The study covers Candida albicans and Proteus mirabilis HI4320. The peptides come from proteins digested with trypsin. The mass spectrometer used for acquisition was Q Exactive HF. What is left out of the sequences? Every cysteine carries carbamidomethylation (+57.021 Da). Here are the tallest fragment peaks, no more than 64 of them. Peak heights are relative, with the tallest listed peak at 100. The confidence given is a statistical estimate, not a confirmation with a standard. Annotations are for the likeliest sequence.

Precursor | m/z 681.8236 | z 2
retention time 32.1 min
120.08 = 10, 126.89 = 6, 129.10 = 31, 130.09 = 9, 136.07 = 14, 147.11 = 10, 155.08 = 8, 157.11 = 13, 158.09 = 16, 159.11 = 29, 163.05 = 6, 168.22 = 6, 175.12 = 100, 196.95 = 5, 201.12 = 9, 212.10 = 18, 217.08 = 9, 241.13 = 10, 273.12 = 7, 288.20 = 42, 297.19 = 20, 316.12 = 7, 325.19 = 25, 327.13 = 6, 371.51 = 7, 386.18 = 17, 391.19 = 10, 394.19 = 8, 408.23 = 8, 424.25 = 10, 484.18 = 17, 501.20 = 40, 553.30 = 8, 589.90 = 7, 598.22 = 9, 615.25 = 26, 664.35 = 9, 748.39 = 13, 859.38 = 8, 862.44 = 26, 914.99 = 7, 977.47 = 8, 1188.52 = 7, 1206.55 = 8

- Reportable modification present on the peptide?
  Modifications to report: none.

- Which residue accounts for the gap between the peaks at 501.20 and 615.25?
  Delta = 114.05; match: asparagine (N) (residue mass 114.04).

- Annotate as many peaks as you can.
  120.08,immonium F
157.11,y1-H2O
158.09,y1-NH3
175.12,y1
212.10,internal-NP
217.08,internal-TD
273.12,y2-NH3
327.13,internal-DNP
386.18,b3
391.19,y3
484.18,b4-NH3
501.20,b4
598.22,b5-NH3
615.25,b5
748.39,y6
859.38,b7
862.44,y7
977.47,y8
1188.52,b10
1206.55,y10

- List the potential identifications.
  RNDDNPFITDR
Match probability: 99%